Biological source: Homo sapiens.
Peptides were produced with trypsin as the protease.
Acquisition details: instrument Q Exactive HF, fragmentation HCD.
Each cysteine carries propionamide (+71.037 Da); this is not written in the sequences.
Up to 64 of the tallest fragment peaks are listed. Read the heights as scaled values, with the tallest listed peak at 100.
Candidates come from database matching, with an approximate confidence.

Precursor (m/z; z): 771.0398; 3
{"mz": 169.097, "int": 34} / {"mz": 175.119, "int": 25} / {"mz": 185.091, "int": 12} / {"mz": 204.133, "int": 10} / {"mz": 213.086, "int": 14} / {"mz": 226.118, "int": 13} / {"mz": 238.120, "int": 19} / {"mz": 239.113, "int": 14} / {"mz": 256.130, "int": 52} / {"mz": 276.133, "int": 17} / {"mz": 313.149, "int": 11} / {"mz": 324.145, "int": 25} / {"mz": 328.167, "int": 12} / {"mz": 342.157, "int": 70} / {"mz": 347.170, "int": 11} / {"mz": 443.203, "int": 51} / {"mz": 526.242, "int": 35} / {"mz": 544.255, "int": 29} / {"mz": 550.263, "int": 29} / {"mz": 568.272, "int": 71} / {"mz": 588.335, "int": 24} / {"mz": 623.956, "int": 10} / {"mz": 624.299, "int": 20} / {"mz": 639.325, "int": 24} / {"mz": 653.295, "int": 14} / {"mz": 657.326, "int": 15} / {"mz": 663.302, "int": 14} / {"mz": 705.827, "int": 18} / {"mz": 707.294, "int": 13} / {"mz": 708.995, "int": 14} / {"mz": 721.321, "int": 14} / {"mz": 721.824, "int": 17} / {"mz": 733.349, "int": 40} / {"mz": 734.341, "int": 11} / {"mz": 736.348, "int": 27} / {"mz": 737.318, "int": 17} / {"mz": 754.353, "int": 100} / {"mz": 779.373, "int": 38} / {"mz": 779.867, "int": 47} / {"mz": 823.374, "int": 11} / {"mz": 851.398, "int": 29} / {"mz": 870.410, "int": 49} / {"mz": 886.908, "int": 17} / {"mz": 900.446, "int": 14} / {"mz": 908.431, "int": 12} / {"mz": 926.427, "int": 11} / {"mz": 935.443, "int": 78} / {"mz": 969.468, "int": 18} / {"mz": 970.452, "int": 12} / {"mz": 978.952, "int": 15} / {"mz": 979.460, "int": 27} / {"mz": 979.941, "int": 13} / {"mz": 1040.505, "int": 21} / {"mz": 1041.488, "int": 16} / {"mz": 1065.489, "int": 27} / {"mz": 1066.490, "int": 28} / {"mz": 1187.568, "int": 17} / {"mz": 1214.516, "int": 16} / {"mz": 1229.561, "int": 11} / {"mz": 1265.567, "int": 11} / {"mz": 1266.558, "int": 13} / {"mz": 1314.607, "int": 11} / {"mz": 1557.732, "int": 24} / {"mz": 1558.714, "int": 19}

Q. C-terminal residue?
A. R (arginine).

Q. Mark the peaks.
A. 175.119 y(1) +R; 347.170 y(3) +GD; 733.349 y(7); 870.410 y(8) +H; 969.468 y(9) +V; 1040.505 y(10) +A; 1187.568 y(11) +F; 1557.732 y(15); 779.373 y(15)^2; 851.398 y(17)^2 +GS; 886.908 y(18)^2 +A; 935.443 y(19)^2 +P; 978.952 y(20)^2 +S; 926.427 b(20)^2; 721.824 y(14)-H2O^2; 970.452 y(20)-NH3^2; 169.097 b(2)-H2O; 226.118 internal PAG; 238.120 internal SPA-H2O; 256.130 internal SPA; 313.149 internal SPAG; 979.460 y(20)^2+i

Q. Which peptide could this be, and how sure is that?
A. VSPASPAGSPSADFAVHGESLGDR (firm)

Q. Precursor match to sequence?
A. The calculated value is m/z 771.0365, and the resulting error is +4.3 ppm.

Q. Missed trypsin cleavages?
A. There are none.